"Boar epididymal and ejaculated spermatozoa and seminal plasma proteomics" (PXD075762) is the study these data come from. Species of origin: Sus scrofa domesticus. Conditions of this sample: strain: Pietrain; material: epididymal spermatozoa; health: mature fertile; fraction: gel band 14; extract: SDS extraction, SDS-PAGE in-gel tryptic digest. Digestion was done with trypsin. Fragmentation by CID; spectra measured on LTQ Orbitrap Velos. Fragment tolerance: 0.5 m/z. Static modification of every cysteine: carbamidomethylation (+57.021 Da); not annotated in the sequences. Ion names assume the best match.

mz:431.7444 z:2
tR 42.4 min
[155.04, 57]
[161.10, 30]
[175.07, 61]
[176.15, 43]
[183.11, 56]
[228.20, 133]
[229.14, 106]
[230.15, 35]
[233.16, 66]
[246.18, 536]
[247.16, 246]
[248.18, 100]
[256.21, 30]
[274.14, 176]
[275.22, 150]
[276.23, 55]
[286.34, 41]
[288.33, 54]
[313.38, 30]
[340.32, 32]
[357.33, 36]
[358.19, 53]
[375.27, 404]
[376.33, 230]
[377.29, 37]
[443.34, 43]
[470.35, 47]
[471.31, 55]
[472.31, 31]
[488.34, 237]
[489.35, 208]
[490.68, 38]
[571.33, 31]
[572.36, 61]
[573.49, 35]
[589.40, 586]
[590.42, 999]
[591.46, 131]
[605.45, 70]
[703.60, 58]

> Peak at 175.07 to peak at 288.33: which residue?
A difference of 113.26 is observed; it matches leucine or isoleucine (L/I), residue mass 113.08.

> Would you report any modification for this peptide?
Nope.

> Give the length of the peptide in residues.
The peptide is 7 residues long.

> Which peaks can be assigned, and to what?
175.07 y1+ | 246.18 a2+ | 256.21 b2-H2O+ | 274.14 b2+ | 288.33 y2+ | 375.27 y3+ | 488.34 y4+ | 571.33 y5-H2O+ | 572.36 y5-NH3+ | 589.40 y5+

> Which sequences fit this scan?
1) CLTLSIR - 99%

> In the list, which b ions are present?
b2.

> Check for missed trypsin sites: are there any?
Missed sites: 0.

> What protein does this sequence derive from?
UPAR/Ly6 domain-containing protein (A0A8D2C2K2), residues 52 to 58; number of other genes with the same peptide: 4.

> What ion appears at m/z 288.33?
m/z 288.33 is labelled y2+, which refers to the last 2 residues (IR), charge 1+.